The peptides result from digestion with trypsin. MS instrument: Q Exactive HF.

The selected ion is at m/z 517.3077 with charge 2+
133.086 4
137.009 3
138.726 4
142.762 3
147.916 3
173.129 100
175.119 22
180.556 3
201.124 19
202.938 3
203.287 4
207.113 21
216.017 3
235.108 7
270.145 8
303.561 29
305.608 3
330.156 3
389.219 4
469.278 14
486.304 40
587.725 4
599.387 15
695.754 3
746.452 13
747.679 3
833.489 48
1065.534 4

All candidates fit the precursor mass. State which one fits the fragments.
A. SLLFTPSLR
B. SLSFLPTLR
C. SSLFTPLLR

Answer: B
Tally of matched b and y ions: 3 for A, 6 for B and 3 for C.

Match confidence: 0.99
Identified fragments: {"a(2)": 173.129, "y(1)": 175.119, "b(2)": 201.124, "internal-SF-CO": 207.113, "internal-SF": 235.108, "b(3)-H2O": 270.145, "y(4)-NH3": 469.278, "y(4)": 486.304, "y(5)": 599.387, "y(6)": 746.452, "y(7)": 833.489}